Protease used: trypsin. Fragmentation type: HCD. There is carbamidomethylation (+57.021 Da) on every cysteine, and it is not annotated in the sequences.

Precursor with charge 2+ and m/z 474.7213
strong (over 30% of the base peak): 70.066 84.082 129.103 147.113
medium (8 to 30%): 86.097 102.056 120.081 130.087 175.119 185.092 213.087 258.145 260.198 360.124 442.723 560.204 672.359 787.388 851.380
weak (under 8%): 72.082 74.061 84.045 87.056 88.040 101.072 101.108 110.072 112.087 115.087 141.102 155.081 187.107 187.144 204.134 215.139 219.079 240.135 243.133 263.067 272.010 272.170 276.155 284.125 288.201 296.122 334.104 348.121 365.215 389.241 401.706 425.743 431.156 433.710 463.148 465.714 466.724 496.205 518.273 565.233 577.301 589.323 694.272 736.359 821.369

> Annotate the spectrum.
immonium P 70.066
immonium K-NH3 84.082
y1-H2O 129.103
y1 147.113
immonium L/I 86.097
y1-NH3 130.087
immonium E 102.056
b2 213.087
precursor-CH4SO++ 442.723
a2 185.092
y2-H2O 258.145
y7-CH4SO 787.388
b5 560.204
b3 360.124
y7 851.380
y6-CH4SO 672.359
y2 276.155
y3 389.241
immonium E-H2O 84.045
EI-CO internal 215.139
y5 589.323
b5-CH4SO 496.205
b4 431.156
y6 736.359
DM(ox)AE internal 463.148
immonium K 101.108
y4 518.273
EI internal 243.133
precursor-H2O++ 465.714
M(ox)AE internal 348.121
immonium D 88.040
b3-CH4SO 296.122
M(ox)A internal 219.079

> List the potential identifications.
PDM(ox)AEIEK 0.99

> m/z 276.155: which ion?
m/z 276.155 corresponds to y2, i.e. the last 2 residues (EK), charge 1+.

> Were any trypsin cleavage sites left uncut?
Zero.

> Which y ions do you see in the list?
y1, y2, y3, y4, y5, y6 and y7.

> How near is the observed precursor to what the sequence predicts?
Theoretical m/z = 474.7208, thus error = +1.1 ppm.